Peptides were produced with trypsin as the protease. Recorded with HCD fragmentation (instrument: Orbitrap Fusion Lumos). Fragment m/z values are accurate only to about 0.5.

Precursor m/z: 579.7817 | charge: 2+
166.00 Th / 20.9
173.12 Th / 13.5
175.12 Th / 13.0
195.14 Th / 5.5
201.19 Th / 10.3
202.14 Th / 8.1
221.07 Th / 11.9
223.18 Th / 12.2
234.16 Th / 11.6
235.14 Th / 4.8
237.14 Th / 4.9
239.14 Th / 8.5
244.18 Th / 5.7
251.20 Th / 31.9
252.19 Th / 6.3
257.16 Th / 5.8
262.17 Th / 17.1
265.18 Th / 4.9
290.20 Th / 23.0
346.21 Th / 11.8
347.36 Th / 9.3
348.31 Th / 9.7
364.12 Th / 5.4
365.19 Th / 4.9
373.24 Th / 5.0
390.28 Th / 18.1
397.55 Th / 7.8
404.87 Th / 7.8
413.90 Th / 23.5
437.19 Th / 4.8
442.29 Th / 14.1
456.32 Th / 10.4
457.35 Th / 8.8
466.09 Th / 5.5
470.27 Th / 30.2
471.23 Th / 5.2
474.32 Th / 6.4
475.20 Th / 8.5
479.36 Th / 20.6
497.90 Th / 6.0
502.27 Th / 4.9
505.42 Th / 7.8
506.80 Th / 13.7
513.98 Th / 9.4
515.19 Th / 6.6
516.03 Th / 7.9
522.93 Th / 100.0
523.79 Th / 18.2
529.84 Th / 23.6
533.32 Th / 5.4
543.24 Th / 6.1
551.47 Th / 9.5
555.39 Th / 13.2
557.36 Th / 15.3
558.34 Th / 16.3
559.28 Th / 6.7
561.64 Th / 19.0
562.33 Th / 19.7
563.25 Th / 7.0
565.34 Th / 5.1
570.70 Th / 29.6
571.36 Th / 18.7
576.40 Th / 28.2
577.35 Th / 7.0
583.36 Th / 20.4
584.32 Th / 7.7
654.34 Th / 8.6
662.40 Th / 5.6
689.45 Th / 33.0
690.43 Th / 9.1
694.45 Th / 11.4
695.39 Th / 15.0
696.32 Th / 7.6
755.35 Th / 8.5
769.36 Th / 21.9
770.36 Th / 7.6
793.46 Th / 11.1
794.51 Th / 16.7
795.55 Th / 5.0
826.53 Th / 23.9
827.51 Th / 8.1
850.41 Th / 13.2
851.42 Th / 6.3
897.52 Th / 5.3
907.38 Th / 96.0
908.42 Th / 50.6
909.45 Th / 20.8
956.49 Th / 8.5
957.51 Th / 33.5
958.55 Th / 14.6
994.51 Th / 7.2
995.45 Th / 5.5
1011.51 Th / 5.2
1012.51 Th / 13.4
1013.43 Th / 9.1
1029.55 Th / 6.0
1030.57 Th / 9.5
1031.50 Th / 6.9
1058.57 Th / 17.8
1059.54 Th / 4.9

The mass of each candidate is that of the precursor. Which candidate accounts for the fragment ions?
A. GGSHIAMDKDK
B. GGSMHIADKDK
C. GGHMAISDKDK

GGSMHIADKDK, candidate B.

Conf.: 99%
Fragment annotation: 262.17 [y2 +DK], 390.28 [y3 +K], 505.42 [y4 +D], 576.40 [y5 +A], 689.45 [y6 +I], 826.53 [y7 +H], 413.90 [y7^2], 957.51 [y8 +M], 479.36 [y8^2], 522.93 [y9^2 +S], 551.47 [y10^2 +G], 202.14 [b3 +GGS], 470.27 [b5 +MH], 583.36 [b6 +I], 654.34 [b7 +A], 769.36 [b8 +D], 897.52 [b9 +K], 1012.51 [b10 +D], 244.18 [y2-H2O], 373.24 [y3-NH3], 558.34 [y5-H2O], 565.34 [b6-H2O], 994.51 [b10-H2O], 442.29 [a5], 570.70 [precursor-H2O^2], 471.23 [b5 M+1], 577.35 [y5 M+1], 584.32 [b6 M+1], 690.43 [y6 M+1], 770.36 [b8 M+1], 827.51 [y7 M+1], 958.55 [y8 M+1], 1013.43 [b10 M+1]